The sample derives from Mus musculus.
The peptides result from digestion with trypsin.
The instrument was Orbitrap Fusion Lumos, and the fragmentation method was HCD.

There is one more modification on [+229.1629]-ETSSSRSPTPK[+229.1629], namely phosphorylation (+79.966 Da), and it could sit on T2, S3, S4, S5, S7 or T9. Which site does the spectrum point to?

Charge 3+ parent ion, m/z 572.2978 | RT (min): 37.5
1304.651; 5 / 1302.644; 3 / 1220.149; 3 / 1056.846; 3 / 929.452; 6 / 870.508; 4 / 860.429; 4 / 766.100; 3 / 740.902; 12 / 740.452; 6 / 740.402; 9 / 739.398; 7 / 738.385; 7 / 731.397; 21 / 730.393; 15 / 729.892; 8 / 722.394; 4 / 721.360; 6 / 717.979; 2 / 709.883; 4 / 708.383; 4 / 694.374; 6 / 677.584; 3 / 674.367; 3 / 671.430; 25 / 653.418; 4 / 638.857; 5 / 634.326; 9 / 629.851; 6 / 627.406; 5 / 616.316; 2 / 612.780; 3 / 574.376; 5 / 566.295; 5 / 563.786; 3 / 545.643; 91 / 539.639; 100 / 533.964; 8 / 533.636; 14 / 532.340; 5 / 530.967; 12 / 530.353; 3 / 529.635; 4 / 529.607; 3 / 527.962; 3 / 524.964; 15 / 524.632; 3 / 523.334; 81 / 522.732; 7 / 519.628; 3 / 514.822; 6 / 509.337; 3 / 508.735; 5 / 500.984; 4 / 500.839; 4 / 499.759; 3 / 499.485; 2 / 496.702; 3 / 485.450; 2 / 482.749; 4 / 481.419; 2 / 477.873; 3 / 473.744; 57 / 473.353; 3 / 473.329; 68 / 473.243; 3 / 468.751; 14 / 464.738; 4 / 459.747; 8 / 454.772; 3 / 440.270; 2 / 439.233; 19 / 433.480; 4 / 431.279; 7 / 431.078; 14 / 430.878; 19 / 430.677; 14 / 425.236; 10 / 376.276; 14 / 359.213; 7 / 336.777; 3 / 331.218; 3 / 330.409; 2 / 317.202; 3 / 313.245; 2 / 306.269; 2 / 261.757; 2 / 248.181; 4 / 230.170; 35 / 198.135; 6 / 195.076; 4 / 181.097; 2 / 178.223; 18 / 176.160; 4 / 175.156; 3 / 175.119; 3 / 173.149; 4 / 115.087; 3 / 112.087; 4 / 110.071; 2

The site that agrees with b6(2+) at 439.233 and b5 at 721.360 is S7 and not S5. The observation of b7(2+) at 522.732, y3 at 574.376 and y4 at 671.430 is consistent with S7 and inconsistent with T9. Take b6(2+) at 439.233, b4 at 634.326 and b5 at 721.360: this evidence fits S7 and not S4. The peptide is [+229.1629]-ETSSSRS[+79.9663]PTPK[+229.1629]; the site is S7.

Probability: 0.99
Peaks accounted for:
539.639: precursor-H3PO4(3+)
473.329: y2
473.744: b7-H3PO4(2+)
230.170: tag ion
671.430: y4
439.233: b6(2+)
376.276: y1
634.326: b4
522.732: b7(2+)
359.213: b1
721.360: b5
740.452: y5-H3PO4
629.851: y10-H3PO4(2+)
574.376: y3
566.295: precursor-H2O(3+)
860.429: b6-NH3
653.418: y4-H2O
112.087: immonium R-NH3
331.218: a1
612.780: b9-H2O(2+)
616.316: b4-H2O